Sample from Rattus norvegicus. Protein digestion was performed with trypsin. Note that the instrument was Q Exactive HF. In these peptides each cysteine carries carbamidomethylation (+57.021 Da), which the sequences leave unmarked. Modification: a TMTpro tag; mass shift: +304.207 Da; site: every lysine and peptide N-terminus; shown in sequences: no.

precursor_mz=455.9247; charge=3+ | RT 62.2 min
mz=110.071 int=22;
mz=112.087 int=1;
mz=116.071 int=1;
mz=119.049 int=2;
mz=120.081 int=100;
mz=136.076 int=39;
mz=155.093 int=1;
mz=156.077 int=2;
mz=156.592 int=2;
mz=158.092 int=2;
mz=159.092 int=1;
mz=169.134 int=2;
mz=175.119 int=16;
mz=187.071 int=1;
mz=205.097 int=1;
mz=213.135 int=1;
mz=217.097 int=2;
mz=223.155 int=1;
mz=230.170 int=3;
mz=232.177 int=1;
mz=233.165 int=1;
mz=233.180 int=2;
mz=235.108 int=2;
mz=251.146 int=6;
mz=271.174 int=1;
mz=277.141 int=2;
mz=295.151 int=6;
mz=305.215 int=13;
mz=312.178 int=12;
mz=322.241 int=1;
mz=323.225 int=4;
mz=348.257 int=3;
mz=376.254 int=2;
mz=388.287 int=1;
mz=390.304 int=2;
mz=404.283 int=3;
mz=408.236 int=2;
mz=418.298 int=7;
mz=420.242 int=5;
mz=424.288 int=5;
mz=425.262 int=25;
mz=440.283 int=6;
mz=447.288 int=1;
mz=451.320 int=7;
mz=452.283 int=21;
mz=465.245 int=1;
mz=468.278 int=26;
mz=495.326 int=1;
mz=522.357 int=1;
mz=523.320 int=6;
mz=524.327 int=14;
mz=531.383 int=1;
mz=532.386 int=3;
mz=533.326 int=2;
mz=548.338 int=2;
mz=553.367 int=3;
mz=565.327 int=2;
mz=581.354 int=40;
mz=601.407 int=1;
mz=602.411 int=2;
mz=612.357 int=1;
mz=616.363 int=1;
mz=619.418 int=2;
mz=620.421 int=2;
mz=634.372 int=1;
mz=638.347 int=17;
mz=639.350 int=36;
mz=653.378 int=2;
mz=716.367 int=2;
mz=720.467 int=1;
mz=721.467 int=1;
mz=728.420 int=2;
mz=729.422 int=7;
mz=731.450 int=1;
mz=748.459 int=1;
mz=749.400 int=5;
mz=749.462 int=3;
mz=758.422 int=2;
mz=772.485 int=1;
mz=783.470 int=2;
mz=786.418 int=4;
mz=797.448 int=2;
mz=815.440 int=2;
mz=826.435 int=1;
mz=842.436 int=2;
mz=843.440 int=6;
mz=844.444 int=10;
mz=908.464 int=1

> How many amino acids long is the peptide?
Number of residues: 9.

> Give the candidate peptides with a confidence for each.
FADFGVLHR (confidence 0.99)

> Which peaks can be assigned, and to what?
120.081 → F immonium
581.354 → y5
425.262 → y3
110.071 → H immonium
452.283 → b1
638.347 → b3
175.119 → y1
524.327 → y4
305.215 → whole tag
312.178 → y2
843.440 → y7
295.151 → y2-NH3
523.320 → b2
424.288 → a1
842.436 → b5
158.092 → y1-NH3
408.236 → y3-NH3
156.592 → y2++
728.420 → y6
205.097 → FG internal
213.135 → y3++
495.326 → a2
187.071 → AD internal
112.087 → R-NH3 immonium

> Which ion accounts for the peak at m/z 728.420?
The annotation at m/z 728.420 is y6, which stands for the last 6 residues (FGVLHR), charge 1+.

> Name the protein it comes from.
threonine--tRNA ligase (Tars3, A0A8I6AAW1), residues 501 to 509.

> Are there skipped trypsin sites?
Zero missed sites.